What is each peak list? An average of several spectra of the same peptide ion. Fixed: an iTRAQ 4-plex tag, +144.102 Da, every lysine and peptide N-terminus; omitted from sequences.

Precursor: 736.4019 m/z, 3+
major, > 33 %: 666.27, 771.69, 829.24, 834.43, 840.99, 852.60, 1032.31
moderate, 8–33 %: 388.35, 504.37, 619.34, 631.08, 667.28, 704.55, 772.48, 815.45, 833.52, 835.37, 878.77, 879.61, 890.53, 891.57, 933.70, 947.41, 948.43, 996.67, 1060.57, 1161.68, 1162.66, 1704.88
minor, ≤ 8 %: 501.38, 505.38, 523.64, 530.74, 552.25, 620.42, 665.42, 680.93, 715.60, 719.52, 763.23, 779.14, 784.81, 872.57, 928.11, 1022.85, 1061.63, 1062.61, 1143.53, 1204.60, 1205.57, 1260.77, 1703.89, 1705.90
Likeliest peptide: AGYDDPAIVTGIGTIDGKR - secure, 99%
Modifications: only the fixed ones | Bond coverage: 12 of 18 | Residues whose order the peaks leave open: G2-D4, P6-A7, T14-I15, G17-R19
Fragment matches: 771.69 [y14(2+)] | 666.27 [b5] | 829.24 [y15(2+)] | 834.43 [b7] | 852.60 [b16(2+)] | 890.53 [y7] | 947.41 [b8] | 996.67 [y18(2+)] | 504.37 [y3] | 1060.57 [y9] | 667.28 [b5 isotope] | 835.37 [b7 isotope] | 891.57 [y7 isotope] | 1161.68 [y10] | 388.35 [y10(3+)] | 1162.66 [y10 isotope] | 948.43 [b8 isotope] | 833.52 [y6] | 1704.88 [b16 isotope] | 815.45 [y6-18] | 631.08 [y11(2+)] | 619.34 [y4] | 1260.77 [y11] | 1061.63 [y9 isotope] | 1703.89 [b16] | 530.74 [y9(2+)] | 1204.60 [b11] | 505.38 [y3 isotope] | 1205.57 [b11 isotope] | 523.64 [b9(2+)] | 620.42 [y4 isotope]

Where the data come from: Sample from Arabidopsis thaliana. Fragmentation: CID. MS2 resolution: low (0.5 m/z tolerance).